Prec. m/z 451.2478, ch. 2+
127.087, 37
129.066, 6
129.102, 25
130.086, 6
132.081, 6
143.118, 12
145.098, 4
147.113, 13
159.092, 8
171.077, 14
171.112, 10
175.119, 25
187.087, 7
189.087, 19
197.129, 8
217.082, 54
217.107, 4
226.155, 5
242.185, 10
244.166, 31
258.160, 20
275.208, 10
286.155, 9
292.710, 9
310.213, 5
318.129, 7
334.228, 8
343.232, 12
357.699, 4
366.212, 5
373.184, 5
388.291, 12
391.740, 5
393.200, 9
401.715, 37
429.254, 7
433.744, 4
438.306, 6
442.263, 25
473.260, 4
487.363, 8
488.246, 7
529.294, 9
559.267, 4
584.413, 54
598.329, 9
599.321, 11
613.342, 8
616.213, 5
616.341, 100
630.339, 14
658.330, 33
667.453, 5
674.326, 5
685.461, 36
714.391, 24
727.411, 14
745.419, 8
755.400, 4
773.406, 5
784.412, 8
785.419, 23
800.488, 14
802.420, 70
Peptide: VWSREPK [0.99]
Calculated monoisotopic mass: 900.4818 Da
Error: -0.8 ppm
Matched intensity: 42%
Protein: Catalase (Amuc_2070, B2UPA8)
Protein positions: 739-745
Measured neutral mass: 900.481 Da
Matched peaks:
y1 147.113
y2 244.166
y5 616.341
y6 802.420
y6^2 401.715
b2 286.155
b3 373.184
b5 658.330
y1-18 129.102
y1-17 130.086
y2-18 226.155
y5-18 598.329
y5-17 599.321
y6-18 784.412
y6-17^2 393.200
a2 258.160
a5 630.339
Imm-W 159.092

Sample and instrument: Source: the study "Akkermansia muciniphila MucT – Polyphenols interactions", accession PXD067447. Taxonomy: Akkermansia muciniphila ATCC BAA-835. The proteins were cleaved with trypsin. Instrument = Orbitrap Exploris 480; fragmentation = HCD.